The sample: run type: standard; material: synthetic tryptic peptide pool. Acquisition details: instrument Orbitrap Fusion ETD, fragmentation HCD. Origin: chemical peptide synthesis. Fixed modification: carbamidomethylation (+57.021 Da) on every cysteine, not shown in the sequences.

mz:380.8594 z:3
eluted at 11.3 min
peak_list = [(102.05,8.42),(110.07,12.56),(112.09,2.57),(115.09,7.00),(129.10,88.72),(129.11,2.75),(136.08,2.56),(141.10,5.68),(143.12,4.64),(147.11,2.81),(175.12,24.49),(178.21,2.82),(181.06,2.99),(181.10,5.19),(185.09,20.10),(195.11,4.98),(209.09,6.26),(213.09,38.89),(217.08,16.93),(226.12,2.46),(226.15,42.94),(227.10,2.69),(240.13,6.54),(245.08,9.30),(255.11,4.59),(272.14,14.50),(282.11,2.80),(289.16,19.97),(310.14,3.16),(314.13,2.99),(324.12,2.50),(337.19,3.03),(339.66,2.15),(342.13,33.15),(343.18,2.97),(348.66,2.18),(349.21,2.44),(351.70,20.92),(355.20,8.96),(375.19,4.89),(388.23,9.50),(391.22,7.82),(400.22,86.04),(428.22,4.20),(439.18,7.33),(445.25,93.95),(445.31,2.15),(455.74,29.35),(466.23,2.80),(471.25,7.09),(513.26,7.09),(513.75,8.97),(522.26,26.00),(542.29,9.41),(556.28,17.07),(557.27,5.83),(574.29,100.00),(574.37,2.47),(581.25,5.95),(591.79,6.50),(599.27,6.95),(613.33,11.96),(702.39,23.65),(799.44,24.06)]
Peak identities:
y1 175.12
y2 289.16
y3 388.23
y4 445.25
y5 574.29
y6 702.39
y6²⁺ 351.70
y7 799.44
y7²⁺ 400.22
y9²⁺ 522.26
b2 213.09
b3 342.13
b4 439.18
b6²⁺ 348.66
y2-NH3 272.14
y4-NH3 428.22
y5-H2O 556.28
y5-NH3 557.27
y6-NH3²⁺ 343.18
y7-H2O²⁺ 391.22
y8-H2O²⁺ 455.74
y9-H2O²⁺ 513.26
y9-NH3²⁺ 513.75
b3-H2O 324.12
b6-H2O²⁺ 339.66
a2 185.09
a3 314.13
precursor-NH3³⁺ 375.19
int EP-H2O 209.09
int DE-CO 217.08
int PK 226.15
int EP 227.10
int DE 245.08
int EPK-H2O 337.19
int EPK 355.20
immonium E 102.05
immonium R-NH3 112.09
immonium R 129.11
Match: PDEPKEGVNR - 99%
Chemical formula: C47H77N15O18
Calculated mass: 1139.5571 Da
Error: -0.6 ppm
Cleavage: one end was not made by the enzyme